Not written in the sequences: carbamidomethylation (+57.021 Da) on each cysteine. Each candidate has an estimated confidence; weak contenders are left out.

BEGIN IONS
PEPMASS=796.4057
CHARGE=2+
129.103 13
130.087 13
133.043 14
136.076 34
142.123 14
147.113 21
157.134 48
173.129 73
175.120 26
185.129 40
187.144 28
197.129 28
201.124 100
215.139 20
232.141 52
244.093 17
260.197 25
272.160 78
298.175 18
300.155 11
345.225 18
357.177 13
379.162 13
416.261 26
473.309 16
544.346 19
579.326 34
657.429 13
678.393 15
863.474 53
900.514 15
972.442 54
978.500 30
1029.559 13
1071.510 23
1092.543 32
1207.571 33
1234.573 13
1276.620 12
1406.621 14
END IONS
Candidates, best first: {"LTTSCENELANVLK": 0.99}
Elemental formula: C66H114N18O25S | Monoisotopic mass: 1590.7923 Da | Precursor mass error: +2.8 ppm | Order not fixed by the main ion series: L1-T2, S4-C5, N7-E8, N11-V12
Peak identities: {"a2": 187.144, "b2-H2O": 197.129, "y2": 260.197, "y1": 147.113, "b2": 215.139, "y5": 544.346, "b3-H2O": 298.175, "y4": 473.309, "y8": 900.514, "immonium C(cam)": 133.043, "internal-NEL": 357.177, "y1-NH3": 130.087, "y6": 657.429, "y1-H2O": 129.103, "y9": 1029.559, "y11": 1276.620}

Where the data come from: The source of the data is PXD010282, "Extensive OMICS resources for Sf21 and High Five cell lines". Species in the dataset: Spodoptera frugiperda and Trichoplusia ni. Experimental condition: strain: Sf21; material: cells; extract: tryptic peptides, high pH reversed-phase prefractionated; method: MaxQuant Andromeda peak list, HCD FTMS. Proteins were proteolysed with trypsin. The peak lists were processed by MaxQuant, which moves fragments of known charge to their 1+ m/z.